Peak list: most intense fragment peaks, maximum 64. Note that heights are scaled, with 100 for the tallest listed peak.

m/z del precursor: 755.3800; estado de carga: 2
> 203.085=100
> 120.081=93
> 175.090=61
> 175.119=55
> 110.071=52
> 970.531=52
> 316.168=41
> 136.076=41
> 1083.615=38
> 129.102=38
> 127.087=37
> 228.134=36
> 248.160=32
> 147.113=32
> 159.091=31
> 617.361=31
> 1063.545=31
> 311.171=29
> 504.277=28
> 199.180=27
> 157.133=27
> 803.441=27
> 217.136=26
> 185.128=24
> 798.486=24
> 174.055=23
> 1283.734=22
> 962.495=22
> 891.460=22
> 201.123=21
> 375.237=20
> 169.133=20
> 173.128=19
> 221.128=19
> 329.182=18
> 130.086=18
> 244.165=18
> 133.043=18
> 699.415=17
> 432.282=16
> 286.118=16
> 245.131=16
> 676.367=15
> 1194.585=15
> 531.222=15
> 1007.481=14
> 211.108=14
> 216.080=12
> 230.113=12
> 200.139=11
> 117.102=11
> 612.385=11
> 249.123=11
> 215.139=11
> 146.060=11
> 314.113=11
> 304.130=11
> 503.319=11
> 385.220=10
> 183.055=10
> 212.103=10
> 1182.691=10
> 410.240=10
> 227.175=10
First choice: AMLMTAC[Carbamidomethyl]DLAAITK (99%)
Modified residues: carbamidomethylation on C7
Error: +3.5 ppm
Intensity explained: 29%
Bond coverage: 9 of 13
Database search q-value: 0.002
Observed mass: 1508.745 Da
Order not fixed by the main ion series: A1-M2, C7-L9, A11-I12
Assignments:
> 203.085=100 [b2]
> 120.081=93 [?]
> 175.090=61 [a2]
> 175.119=55 [?]
> 110.071=52 [?]
> 970.531=52 [?]
> 316.168=41 [b3]
> 136.076=41 [?]
> 1083.615=38 [?]
> 129.102=38 [y1-18]
> 127.087=37 [?]
> 228.134=36 [?]
> 248.160=32 [y2]
> 147.113=32 [y1]
> 159.091=31 [?]
> 617.361=31 [?]
> 1063.545=31 [y10]
> 311.171=29 [?]
> 504.277=28 [?]
> 199.180=27 [?]
> 157.133=27 [?]
> 803.441=27 [?]
> 217.136=26 [?]
> 185.128=24 [?]
> 798.486=24 [?]
> 174.055=23 [?]
> 1283.734=22 [?]
> 962.495=22 [y9]
> 891.460=22 [y8]
> 201.123=21 [?]
> 375.237=20 [?]
> 169.133=20 [?]
> 173.128=19 [?]
> 221.128=19 [?]
> 329.182=18 [?]
> 130.086=18 [y1-17]
> 244.165=18 [?]
> 133.043=18 [immonium C(cam)]
> 699.415=17 [?]
> 432.282=16 [y4]
> 286.118=16 [?]
> 245.131=16 [?]
> 676.367=15 [?]
> 1194.585=15 [y11]
> 531.222=15 [?]
> 1007.481=14 [?]
> 211.108=14 [?]
> 216.080=12 [?]
> 230.113=12 [?]
> 200.139=11 [?]
> 117.102=11 [?]
> 612.385=11 [?]
> 249.123=11 [?]
> 215.139=11 [?]
> 146.060=11 [?]
> 314.113=11 [?]
> 304.130=11 [internal-MTA]
> 503.319=11 [y5]
> 385.220=10 [?]
> 183.055=10 [?]
> 212.103=10 [?]
> 1182.691=10 [?]
> 410.240=10 [?]
> 227.175=10 [?]

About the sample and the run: The study's record names Spodoptera frugiperda and Trichoplusia ni. Conditions of this sample: strain: Sf21; material: cells; extract: tryptic peptides, high pH reversed-phase prefractionated; method: MaxQuant Andromeda peak list, HCD FTMS. Proteins were digested with trypsin. Where isotope peaks gave a fragment's charge, it was converted to its singly charged m/z.